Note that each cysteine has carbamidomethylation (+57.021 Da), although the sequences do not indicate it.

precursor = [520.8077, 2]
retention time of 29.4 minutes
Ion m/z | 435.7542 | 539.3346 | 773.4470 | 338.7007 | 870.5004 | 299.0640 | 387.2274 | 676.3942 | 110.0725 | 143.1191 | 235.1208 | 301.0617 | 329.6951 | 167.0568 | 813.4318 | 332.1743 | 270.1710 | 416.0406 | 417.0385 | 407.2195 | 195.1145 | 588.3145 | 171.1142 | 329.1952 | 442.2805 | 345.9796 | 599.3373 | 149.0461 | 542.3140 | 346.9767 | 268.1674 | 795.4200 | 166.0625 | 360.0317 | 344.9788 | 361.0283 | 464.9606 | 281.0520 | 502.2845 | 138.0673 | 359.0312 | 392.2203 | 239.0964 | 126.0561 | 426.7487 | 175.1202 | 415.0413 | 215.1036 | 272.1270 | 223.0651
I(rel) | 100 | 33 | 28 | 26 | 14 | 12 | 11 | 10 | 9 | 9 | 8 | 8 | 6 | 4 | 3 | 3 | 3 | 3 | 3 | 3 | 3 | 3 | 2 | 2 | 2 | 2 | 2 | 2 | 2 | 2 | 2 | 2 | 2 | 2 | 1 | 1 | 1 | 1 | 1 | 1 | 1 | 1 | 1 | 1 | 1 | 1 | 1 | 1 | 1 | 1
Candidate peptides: {"GLPPHPLGPR": "very strong, 99%"}
PTMs: none
Elemental formula: C48H77N15O11
Backbone bonds with an ion: 7 of 9
Observed mass: 1039.601 Da
Peak labels:
y8++: 435.75
y5+: 539.33
y7+: 773.45
y6++: 338.70
y8+: 870.50
y7++: 387.23
y6+: 676.39
H immonium: 110.07
a2+: 143.12
internal PH: 235.12
internal PPH: 332.17
y5++: 270.17
internal PP: 195.11
b2+: 171.11
y3+: 329.20
y4+: 442.28
b6+: 599.34
internal PPHPL: 542.31
b3+: 268.17
b5+: 502.28
y1+: 175.12

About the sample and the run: Sample species: Homo sapiens. Fragmentation type: HCD.